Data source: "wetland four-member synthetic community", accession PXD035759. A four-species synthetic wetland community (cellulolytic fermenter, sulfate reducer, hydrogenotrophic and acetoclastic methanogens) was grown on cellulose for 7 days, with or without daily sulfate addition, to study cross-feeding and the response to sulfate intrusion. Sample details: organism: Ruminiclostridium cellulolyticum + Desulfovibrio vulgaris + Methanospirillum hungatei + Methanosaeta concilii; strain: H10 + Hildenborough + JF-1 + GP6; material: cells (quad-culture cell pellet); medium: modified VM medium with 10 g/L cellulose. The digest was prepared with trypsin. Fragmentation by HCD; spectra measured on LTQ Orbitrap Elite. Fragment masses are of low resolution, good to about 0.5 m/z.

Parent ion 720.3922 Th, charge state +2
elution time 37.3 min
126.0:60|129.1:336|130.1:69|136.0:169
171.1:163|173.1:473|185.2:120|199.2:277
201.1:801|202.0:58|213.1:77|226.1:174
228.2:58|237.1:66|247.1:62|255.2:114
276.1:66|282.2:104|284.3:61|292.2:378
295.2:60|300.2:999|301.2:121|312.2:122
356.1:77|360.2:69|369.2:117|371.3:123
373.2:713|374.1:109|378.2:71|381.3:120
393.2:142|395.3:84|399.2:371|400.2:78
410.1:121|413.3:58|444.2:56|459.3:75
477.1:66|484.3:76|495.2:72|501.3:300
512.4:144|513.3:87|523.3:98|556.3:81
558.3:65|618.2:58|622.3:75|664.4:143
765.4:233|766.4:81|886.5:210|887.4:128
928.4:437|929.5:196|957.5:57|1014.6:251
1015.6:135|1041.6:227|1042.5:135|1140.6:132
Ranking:
#1 SIVVLYTYKPQE (99%)
Mods: none; Chemical formula: C68H106N14O20; Monoisotopic mass: 1438.7708 Da; Precursor error: -0.6 ppm; Explained intensity: 57%; Measured neutral mass: 1438.770 Da; Termini: one end was not made by the enzyme
Assigned peaks:
mz,ion
136.0,Y immonium
173.1,a2
201.1,b2
276.1,y2
282.2,b3-18
300.2,b3
356.1,y3-17
371.3,a4
373.2,y3
374.1,y3 isotope
381.3,b4-18
399.2,b4
400.2,b4 isotope
501.3,y4
512.4,b5
664.4,y5
765.4,y6
766.4,y6 isotope
928.4,y7
929.5,y7 isotope
1041.6,y8
1042.5,y8 isotope
1140.6,y9